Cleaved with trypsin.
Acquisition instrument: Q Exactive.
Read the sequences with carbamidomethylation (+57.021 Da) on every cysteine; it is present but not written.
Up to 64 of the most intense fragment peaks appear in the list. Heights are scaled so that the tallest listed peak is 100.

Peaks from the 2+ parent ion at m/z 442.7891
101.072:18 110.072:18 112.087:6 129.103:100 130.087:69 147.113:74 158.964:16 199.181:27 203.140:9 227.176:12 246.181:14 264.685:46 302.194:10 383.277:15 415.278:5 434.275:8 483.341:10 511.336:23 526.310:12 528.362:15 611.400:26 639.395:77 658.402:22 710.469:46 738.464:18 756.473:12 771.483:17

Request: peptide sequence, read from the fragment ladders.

The precursor at m/z 442.7891 with charge 2+ has a neutral mass of 883.564 Da.

y series, reading in from the C-terminus, initial value water plus a proton (19.018):
y1 147.113: +128.095 = K
y2 246.181: +99.068 = V
y? 658.402: +412.221 = a gap, left open
y? 771.483: +113.081 = L/I
Remainder from the last y ion to MH+: 113.09 = L/I

The b-ion series, read from the N-terminus, with a start of 1.007 (one proton):
b2 227.176: +226.169 = a gap consistent with L/I + L/I
b3 383.277: +156.101 = R
b4 511.336: +128.059 = Q
b5 639.395: +128.059 = Q
b6 738.464: +99.069 = V
Beyond the last b ion, up to the whole peptide (MH+, less water): 128.10 = K

The assignment is LLRQQVK, and calculation gives its mass as 883.560 Da. The ladders do not distinguish L from I.

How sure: almost certain, 99%
Fragment annotation:
129.103 y1-H2O
639.395 b5
147.113 y1
130.087 y1-NH3
710.469 a6
199.181 a2
611.400 a5
511.336 b4
658.402 y5
738.464 b6
101.072 immonium Q
771.483 y6
383.277 b3
246.181 y2
227.176 b2
526.310 internal LRQQ
483.341 a4
434.275 p-NH3 2+
112.087 immonium R-NH3